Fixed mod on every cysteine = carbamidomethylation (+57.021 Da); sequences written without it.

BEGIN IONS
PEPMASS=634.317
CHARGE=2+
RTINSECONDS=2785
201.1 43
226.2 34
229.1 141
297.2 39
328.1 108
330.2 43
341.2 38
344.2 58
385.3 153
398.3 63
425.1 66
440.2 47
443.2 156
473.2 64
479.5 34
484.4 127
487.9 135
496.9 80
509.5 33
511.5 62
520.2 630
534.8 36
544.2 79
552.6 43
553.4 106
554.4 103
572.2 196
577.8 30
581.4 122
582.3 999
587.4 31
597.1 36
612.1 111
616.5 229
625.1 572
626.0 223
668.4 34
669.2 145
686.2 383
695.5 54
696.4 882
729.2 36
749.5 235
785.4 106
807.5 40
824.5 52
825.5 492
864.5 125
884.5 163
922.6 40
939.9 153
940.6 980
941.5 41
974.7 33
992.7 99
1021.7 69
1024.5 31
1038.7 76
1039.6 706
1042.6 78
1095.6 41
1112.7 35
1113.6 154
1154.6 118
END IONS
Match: LDVDENPSTAAK[Label:13C(6)15N(2)] (confidence 99%)
Mods: a heavy SILAC label on K12; Bond coverage: 10 of 11; Measured neutral mass: 1266.619 Da; Order not fixed by the main ion series: P7-S8
Interpreted peaks: a2 201.1, y2 226.2, b2 229.1, y3 297.2, b3 328.1, y4 398.3, b4 443.2, y10^2 520.2, a5 544.2, b5 572.2, y11^2 577.8, y6 582.3, precursor-H2O^2 625.1, b6-H2O 668.4, b6-NH3 669.2, b6 686.2, y7 696.4, y8-H2O 807.5, y8 825.5, y9-H2O 922.6, y9 940.6, y9 M+1 941.5, b10-H2O 1024.5, y10 1039.6, b10 1042.6, b11-H2O 1095.6, b11 1113.6, y11 1154.6

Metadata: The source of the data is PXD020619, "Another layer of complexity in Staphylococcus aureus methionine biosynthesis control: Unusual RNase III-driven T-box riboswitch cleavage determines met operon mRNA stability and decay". Organism of origin: Staphylococcus aureus subsp. aureus str. Newman. Digestion protease: trypsin. Which fragmentation method? CID. Fragment tolerance: 0.5 m/z.